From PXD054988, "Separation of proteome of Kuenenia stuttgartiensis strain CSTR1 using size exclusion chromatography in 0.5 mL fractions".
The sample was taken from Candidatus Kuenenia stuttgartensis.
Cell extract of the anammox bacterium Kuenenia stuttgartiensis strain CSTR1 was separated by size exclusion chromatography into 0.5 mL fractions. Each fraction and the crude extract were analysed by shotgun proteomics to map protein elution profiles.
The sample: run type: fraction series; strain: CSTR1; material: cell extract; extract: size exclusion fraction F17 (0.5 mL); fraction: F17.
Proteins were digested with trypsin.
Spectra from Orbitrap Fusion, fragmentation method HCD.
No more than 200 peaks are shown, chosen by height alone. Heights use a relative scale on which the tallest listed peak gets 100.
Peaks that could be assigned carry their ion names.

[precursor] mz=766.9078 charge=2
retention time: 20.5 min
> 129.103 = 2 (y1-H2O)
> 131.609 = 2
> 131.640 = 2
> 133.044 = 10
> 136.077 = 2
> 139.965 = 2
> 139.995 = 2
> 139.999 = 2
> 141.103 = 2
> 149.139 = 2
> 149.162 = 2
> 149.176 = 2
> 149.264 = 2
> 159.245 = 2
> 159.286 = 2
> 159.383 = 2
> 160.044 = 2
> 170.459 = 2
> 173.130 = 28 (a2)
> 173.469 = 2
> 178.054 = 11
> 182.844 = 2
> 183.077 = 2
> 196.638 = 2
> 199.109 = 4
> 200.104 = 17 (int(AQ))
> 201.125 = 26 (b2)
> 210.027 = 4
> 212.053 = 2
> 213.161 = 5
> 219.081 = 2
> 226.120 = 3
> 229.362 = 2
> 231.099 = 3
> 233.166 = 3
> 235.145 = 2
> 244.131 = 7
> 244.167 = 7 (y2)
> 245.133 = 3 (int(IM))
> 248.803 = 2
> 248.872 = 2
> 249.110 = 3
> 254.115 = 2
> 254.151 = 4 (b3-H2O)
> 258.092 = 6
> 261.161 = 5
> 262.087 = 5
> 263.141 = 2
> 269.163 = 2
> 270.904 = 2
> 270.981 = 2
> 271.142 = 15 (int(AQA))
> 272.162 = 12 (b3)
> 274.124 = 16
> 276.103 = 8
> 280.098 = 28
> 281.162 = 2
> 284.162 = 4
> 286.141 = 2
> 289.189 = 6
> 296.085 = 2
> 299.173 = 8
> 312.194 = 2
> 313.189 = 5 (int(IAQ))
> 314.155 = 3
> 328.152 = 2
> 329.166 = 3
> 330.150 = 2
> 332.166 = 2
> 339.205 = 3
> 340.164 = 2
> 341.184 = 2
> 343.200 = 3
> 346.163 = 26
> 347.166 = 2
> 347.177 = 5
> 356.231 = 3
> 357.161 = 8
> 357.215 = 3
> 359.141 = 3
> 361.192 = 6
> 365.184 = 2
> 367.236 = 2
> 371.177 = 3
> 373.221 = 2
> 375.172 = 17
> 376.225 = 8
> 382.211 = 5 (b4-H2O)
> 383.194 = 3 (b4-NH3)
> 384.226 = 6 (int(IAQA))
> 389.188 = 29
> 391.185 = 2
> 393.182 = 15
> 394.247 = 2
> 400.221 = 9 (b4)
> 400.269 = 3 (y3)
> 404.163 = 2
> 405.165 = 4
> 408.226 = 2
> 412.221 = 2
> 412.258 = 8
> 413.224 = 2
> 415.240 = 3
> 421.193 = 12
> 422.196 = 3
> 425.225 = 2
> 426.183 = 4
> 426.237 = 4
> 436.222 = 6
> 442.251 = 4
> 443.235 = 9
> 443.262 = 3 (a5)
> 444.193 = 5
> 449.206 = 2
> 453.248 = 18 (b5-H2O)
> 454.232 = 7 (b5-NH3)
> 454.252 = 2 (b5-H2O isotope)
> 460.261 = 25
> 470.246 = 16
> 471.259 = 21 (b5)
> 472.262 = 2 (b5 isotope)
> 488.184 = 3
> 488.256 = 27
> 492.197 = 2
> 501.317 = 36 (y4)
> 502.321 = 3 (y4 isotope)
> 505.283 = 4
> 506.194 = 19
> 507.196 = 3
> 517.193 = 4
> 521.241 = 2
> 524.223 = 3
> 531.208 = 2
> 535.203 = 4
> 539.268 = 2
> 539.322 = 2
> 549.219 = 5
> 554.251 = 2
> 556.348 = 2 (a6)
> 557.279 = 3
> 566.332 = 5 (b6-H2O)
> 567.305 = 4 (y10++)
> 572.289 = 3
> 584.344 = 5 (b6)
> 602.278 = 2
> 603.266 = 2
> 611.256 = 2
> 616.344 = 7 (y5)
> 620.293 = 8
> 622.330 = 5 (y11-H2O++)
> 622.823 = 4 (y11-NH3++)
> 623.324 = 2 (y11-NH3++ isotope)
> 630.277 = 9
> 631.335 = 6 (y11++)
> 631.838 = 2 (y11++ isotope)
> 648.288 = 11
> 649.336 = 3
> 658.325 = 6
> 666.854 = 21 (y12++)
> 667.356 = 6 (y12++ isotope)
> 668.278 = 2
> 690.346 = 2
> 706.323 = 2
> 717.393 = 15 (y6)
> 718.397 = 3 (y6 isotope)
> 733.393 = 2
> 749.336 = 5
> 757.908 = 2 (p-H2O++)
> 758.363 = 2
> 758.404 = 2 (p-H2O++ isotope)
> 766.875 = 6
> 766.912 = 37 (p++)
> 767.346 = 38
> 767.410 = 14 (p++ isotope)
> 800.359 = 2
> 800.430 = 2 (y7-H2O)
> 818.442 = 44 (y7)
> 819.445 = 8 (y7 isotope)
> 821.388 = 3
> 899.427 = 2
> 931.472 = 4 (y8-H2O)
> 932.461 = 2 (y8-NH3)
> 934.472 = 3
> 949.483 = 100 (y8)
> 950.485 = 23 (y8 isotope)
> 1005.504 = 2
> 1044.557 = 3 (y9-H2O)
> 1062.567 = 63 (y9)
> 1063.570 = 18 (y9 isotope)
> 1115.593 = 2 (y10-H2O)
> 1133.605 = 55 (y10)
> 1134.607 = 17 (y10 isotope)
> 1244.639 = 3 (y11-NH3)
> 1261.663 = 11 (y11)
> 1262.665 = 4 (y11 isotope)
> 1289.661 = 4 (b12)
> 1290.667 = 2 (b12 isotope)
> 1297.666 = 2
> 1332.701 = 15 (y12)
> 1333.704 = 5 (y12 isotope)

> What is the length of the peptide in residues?
Residue count: 14.

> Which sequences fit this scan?
SIAQAIMTTDTRPK 99%

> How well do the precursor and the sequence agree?
A theoretical m/z of 766.9087 puts the error at -1.2 ppm.

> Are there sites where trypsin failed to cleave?
There are none.